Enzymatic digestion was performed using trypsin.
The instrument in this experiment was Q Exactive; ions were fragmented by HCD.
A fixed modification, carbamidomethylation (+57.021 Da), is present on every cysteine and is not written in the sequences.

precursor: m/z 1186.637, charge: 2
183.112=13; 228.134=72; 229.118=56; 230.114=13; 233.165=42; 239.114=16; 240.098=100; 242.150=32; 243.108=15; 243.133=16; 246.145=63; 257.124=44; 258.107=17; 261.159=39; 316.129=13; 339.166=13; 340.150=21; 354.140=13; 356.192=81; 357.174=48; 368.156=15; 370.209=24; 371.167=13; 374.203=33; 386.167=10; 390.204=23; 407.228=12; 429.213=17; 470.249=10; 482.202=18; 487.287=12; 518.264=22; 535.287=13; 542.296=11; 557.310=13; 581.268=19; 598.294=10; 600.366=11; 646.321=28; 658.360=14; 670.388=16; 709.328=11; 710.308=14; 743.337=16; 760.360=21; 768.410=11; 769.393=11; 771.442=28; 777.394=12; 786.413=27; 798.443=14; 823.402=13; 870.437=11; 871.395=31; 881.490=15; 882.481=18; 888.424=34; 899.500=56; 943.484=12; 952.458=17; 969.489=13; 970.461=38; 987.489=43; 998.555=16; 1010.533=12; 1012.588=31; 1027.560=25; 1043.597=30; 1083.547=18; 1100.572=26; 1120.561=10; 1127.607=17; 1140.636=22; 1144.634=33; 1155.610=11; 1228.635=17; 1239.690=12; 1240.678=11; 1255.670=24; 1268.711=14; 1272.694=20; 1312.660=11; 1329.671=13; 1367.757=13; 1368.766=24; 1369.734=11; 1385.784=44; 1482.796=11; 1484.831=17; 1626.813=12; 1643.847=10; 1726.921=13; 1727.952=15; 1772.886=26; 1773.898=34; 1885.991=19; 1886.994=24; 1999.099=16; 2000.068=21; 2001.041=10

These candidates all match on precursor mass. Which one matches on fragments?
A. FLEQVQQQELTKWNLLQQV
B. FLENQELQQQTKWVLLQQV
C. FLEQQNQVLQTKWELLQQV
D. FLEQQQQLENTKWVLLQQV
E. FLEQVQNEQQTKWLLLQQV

FLEQQNQVLQTKWELLQQV (C). Matched b and y ions: 11 for A, 10 for B, 25 for C, 13 for D and 11 for E.

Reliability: very high, 99%
Assigned peaks:
y2: 246.145
y3: 374.203
y4: 487.287
y5: 600.366
y8: 1043.597
y9: 1144.634
y10: 1272.694
y11: 1385.784
y12: 1484.831
y14: 1726.921
b2: 261.159
b3: 390.204
b4: 518.264
b5: 646.321
b6: 760.360
b7: 888.424
b8: 987.489
b9: 1100.572
b10: 1228.635
b11: 1329.671
b13: 1643.847
b14: 1772.886
b15: 1885.991
b15++: 943.484
b16: 1999.099
y2-H2O: 228.134
y2-NH3: 229.118
y3-H2O: 356.192
y3-NH3: 357.174
y9-NH3: 1127.607
y10-NH3: 1255.670
y11-H2O: 1367.757
y11-NH3: 1368.766
y13-NH3++: 798.443
b6-NH3: 743.337
b7-NH3: 871.395
b8-H2O: 969.489
b8-NH3: 970.461
b9-NH3: 1083.547
b11-NH3: 1312.660
b13-NH3: 1626.813
a2: 233.165
internal QT: 230.114
internal EQ-H2O: 240.098
internal LQ: 242.150
internal QN: 243.108
internal LE: 243.133
internal QQ: 257.124
internal EQ: 258.107
internal WE: 316.129
internal EQQ-H2O: 368.156
internal LQQ: 370.209
internal QQN: 371.167
internal EQQ: 386.167
internal WEL: 429.213
internal WELL: 542.296
internal KWEL: 557.310
b14 M+1: 1773.898
b15 M+1: 1886.994